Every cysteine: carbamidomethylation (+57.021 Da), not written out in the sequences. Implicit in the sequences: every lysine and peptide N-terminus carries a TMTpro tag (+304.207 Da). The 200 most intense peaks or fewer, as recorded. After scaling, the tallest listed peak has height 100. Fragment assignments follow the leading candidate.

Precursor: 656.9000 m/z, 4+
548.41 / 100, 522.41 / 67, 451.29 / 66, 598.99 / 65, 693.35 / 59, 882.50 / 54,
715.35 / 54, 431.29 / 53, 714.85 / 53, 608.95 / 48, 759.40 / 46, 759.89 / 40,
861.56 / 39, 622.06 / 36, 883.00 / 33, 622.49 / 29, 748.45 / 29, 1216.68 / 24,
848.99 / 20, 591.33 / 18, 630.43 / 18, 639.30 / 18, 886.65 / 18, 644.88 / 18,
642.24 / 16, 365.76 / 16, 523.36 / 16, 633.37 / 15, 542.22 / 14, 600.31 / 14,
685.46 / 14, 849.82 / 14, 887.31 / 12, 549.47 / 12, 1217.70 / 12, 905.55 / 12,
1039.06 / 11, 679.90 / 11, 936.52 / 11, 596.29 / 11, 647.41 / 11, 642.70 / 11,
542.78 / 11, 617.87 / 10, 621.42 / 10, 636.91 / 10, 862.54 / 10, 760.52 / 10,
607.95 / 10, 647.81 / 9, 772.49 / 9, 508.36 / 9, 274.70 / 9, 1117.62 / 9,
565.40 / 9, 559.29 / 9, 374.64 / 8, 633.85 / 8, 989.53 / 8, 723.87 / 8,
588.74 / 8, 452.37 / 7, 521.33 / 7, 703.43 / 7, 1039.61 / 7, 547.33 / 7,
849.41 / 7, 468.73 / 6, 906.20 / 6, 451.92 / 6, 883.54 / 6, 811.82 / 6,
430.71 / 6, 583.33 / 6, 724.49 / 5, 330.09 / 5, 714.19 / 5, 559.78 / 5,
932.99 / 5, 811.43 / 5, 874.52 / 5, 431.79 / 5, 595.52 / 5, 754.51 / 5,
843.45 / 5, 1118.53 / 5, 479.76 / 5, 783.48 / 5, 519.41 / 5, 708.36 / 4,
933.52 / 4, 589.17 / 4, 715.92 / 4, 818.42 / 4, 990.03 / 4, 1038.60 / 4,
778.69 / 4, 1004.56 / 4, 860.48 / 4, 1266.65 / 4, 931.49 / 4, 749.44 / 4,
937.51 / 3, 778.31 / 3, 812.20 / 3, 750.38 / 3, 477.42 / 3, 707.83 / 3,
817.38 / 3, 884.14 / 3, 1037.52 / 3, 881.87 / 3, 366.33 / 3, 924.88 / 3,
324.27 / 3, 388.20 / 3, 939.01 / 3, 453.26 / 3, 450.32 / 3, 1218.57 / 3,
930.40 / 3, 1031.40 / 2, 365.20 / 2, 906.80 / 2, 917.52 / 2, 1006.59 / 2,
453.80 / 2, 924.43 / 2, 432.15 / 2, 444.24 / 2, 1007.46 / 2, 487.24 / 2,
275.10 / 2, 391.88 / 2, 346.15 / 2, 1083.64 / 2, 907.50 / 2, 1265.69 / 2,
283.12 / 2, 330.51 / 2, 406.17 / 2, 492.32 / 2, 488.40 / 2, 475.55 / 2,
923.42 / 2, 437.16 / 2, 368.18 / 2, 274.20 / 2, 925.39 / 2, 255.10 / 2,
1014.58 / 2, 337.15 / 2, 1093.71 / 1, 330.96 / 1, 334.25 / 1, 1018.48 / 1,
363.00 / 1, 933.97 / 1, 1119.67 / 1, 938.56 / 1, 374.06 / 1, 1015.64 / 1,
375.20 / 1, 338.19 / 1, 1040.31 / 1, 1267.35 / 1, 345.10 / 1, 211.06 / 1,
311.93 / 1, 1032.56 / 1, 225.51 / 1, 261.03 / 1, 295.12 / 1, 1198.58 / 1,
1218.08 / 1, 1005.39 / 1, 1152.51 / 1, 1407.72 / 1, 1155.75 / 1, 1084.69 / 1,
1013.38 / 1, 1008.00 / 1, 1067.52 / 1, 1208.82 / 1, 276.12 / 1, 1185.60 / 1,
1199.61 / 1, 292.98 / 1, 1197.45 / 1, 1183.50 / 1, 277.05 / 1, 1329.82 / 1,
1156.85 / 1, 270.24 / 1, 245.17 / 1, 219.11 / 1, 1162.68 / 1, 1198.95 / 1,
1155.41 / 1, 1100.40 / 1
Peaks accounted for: y2^2 (274.70), b6^2 (431.29), y1 (451.29), b2 (477.42), y2 (548.41), y2 isotope (549.47), b9-18^2 (608.95), b9^2 (617.87), y3-17 (630.43), y3 (647.41), b11-18^2 (723.87), b5 (748.45), b5 isotope (749.44), b6 (861.56), b6 isotope (862.54), y13^2 (882.50), b16^2 (989.53), b17^2 (1039.06), b9-18 (1216.68), b9-18 isotope (1217.70)
Plausible peptides:
1. TALSAIPLYTETTVVIVPK	90%
Molecular formula: C110[13C]14H208N22[15N]4O34
Monoisotopic mass: 2623.5697 Da
Precursor mass error: +0.4 ppm
Intensity explained: 30%
Cleavages seen: 7 of 18
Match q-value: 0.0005
Source protein: Transcriptional regulator, LysR family (KY5_1370, A0A291Q4F1)
Location: 67-85
Measured neutral mass: 2623.571 Da

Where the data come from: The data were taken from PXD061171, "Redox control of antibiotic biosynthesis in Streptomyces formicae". Sample species: Streptomyces formicae. Sample conditions: material: whole-cell biomass; medium: SFM agar; time: 5 days growth. Protease used: trypsin. How were the spectra acquired? On Orbitrap Eclipse, using CID. Fragment masses are of low resolution, good to about 0.5 m/z.